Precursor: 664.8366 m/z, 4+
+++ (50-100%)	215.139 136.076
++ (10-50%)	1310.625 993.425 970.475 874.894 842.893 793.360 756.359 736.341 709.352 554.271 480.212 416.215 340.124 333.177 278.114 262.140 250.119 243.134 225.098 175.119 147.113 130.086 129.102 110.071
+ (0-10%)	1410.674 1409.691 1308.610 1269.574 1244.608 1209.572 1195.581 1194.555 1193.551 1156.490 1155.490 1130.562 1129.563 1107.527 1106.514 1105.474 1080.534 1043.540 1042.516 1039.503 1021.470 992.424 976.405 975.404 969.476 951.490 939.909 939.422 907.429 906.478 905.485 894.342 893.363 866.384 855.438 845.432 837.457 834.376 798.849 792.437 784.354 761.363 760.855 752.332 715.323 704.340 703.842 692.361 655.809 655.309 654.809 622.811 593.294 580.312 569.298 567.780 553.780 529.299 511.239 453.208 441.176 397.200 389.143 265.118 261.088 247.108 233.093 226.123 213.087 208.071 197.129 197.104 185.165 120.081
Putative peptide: SHDLKPN[+0.9840]GGNILVTEENKEEYIR, probability 90%
Modified residues: deamidation on N7; Chemical formula: C114H182N32O41; Precursor mass error: +1.2 ppm; Backbone bonds with an ion: 15 of 22; Organism: Homo sapiens; Observed mass: 2655.317 Da; Order not shown by the fragments: S1-H2, K5-N7, N17-K18, E20-I22
Interpreted peaks: 136.076 [immonium Y] | 225.098 [b2] | 110.071 [immonium H] | 1310.625 [y10] | 709.352 [y5] | 340.124 [b3] | 175.119 [y1] | 567.780 [b11 2+] | 511.239 [b10 2+] | 580.312 [y4] | 655.809 [y10 2+] | 1409.691 [y11] | 907.429 [b9] | 951.490 [y7] | 453.208 [b4] | 441.176 [internal-PN[+0.9840]GGN] | 1080.534 [y8] | 1209.572 [y9] | 197.104 [a2] | 397.200 [b7 2+] | 1021.470 [b10]

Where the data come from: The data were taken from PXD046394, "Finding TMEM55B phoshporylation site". Source species: Homo sapiens. Conditions of this sample: strain: U2OS; material: cells; genotype: TMEM55B wild type-GFP expression (adenovirus); treatment: sodium arsenite; dose: 300 µM; time: 2 h; extract: GFP pull-down, gel band, chymotrypsin digest. Instrument: Orbitrap Fusion Lumos (fragmentation by HCD).